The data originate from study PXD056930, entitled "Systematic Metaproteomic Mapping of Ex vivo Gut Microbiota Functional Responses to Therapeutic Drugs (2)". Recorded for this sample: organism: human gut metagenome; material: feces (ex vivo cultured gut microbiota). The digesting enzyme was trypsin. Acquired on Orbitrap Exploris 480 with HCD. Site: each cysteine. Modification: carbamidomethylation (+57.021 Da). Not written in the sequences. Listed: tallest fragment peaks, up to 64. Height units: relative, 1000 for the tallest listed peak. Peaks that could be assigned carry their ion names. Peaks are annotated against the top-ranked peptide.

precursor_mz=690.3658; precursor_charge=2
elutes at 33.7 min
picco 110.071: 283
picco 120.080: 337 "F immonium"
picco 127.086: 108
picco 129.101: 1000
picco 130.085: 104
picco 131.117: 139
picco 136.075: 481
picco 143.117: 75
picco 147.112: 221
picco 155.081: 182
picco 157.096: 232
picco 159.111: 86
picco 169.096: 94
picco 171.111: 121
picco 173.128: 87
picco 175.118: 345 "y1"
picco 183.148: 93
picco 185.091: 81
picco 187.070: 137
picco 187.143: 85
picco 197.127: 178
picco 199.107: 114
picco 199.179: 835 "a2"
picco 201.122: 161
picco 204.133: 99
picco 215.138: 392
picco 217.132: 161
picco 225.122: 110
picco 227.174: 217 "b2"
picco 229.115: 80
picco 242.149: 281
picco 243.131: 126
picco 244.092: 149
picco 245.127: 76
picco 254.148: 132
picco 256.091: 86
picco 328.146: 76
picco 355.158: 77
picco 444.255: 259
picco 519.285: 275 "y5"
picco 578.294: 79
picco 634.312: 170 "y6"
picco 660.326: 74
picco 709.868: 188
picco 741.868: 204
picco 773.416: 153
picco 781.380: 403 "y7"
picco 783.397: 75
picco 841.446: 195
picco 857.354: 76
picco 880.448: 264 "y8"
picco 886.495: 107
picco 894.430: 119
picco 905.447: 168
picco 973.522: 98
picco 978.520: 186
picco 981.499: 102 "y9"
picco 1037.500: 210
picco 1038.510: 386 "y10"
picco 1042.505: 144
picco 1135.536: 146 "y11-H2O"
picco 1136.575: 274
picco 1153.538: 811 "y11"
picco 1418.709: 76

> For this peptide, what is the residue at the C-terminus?
Arginine, written R.

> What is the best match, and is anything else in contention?
LIDGTVFDSSVAR
Match confidence: 99%

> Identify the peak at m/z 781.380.
The peak at m/z 781.380 belongs to y7, i.e. the last 7 residues (FDSSVAR), charge 1+.

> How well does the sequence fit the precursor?
Calculated m/z: 690.3619; error: +5.7 ppm.

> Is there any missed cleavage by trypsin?
It has none.